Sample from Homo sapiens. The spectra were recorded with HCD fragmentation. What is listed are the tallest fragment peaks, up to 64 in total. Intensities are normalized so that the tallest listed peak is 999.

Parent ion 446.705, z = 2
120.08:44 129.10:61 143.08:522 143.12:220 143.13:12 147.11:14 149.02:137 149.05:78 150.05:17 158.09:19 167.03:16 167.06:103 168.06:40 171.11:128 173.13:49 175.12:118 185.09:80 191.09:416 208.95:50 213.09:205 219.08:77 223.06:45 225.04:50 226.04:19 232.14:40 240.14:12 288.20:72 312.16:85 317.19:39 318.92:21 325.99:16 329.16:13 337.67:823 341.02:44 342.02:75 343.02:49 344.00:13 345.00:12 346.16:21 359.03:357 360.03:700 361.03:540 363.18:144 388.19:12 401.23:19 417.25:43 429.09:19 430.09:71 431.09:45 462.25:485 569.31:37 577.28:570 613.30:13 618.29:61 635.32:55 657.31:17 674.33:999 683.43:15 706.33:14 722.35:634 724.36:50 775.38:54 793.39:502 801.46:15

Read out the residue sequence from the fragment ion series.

The precursor at m/z 446.705 with charge 2+ has a neutral mass of 891.395 Da.

y ladder, starting at 19.018 for water plus a proton, read from the C-terminus:
y1 175.12: +156.10 = R
y2 232.14: +57.02 = G
y3 363.18: +131.04 = M
y4 462.25: +99.07 = V
y5 577.28: +115.03 = D
y6 674.33: +97.05 = P
Step from the final y ion to the whole peptide (MH+): 218.07 = possibly A + M(+15.99), or M + S (order not shown)

These singly charged ions give only part of the sequence: [218.07 Da]PDVMGR.

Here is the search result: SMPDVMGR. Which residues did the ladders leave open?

- SM: calculated 218.073, observed 218.07
Its calculated mass is 891.394 Da, and the precursor gives 891.395.

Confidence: near certain
Labelled peaks:
y1: 175.12
y2: 232.14
y3: 363.18
y4: 462.25
y5: 577.28
y6: 674.33
y6++: 337.67
b2: 219.08
y1-NH3: 158.09
y3-NH3: 346.16
y6-NH3: 657.31
a2: 191.09
internal PDV: 312.16